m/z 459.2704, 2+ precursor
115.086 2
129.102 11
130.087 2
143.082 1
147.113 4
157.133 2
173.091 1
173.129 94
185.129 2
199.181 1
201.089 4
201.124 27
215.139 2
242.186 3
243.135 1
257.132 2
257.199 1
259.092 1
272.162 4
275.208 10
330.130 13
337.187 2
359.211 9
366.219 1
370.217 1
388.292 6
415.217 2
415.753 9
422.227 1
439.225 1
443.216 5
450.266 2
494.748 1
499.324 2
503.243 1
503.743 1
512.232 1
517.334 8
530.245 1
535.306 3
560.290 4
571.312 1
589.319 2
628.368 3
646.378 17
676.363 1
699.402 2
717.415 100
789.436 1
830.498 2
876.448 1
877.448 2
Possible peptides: {"SLAEEIKK": "50%", "SLAEELKK": "50%"}
Peak assignments (top candidate): 129.102 = y1-18; 130.087 = y1-17; 147.113 = y1; 157.133 = int LA-28; 173.091 = int AE-28; 173.129 = a2; 185.129 = int LA; 201.089 = int AE; 201.124 = b2; 215.139 = int EI-28; 242.186 = int IK; 243.135 = int EI; 257.199 = y2-18; 259.092 = int EE; 272.162 = b3; 275.208 = y2; 330.130 = int AEE; 359.211 = y6^2; 388.292 = y3; 415.753 = y7^2; 443.216 = int LAEE; 450.266 = precursor-18^2; 499.324 = y4-18; 512.232 = b5-18; 517.334 = y4; 530.245 = b5; 628.368 = y5-18; 646.378 = y5; 699.402 = y6-18; 717.415 = y6; 830.498 = y7

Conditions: Species listed for the study: Nitratidesulfovibrio vulgaris str. Hildenborough and Methanococcus maripaludis S2. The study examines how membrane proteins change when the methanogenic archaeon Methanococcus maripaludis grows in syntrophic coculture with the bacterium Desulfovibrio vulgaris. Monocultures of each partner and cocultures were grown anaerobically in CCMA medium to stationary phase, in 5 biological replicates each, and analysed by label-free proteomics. Recorded for this sample: treatment: monoculture; material: whole cells; medium: CCMA medium, anaerobic, 37 °C; time: stationary phase. Enzymatic digestion was performed using trypsin. Instrument used: Orbitrap Exploris 480. Fragmentation used: HCD.